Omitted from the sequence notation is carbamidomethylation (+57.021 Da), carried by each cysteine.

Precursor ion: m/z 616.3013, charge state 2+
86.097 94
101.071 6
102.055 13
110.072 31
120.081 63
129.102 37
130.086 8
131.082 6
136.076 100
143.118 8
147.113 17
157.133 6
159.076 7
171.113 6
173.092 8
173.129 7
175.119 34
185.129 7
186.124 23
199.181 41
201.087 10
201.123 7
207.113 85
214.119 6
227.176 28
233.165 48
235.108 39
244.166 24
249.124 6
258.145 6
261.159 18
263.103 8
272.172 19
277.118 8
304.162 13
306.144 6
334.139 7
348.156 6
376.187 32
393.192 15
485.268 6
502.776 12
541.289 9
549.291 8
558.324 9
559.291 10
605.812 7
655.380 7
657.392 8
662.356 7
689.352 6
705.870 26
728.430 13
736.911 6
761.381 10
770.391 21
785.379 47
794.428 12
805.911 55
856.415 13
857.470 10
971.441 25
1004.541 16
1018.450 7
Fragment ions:
ion	m/z
y1 +R	175.119
y2 +P	272.172
y7	785.379
y7(2+)	393.192
y8 +A	856.415
y9 +D	971.441
b2 +LF	261.159
b3 +D	376.187
a2	233.165
internal FDA	334.139
imm(L/I)	86.097
imm(E)	102.055
imm(F)	120.081
Candidate peptides: {"LFDAPEGTEPR": "near certain, 99%"}
Modifications: none
Formula: C54H82N14O19
Precursor mass error: -0.0 ppm
Explained intensity: 34%
Cleavages seen: 5 of 10
Protein: Glutathione S-transferase putative Glutathione S-transferase (GST, D8LIX8)
Likely interfering peptide: LLFEAVGKEPK, charge 2, m/z 615.86; its peaks: y1 147.113, b2 227.176, y2 244.166, y5 558.324, y6 657.392, y7 728.430, y8 857.470, y9 1004.541

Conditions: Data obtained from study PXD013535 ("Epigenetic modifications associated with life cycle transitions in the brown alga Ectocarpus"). Sampled organism(s): Ectocarpus siliculosus. Sample details: strain: Ec32; material: histones from isolated nuclei; extract: acid-extracted histones, SDS-PAGE gel band, protease digest. The protease here was trypsin. Instrument: Q Exactive HF-X (fragmentation by HCD).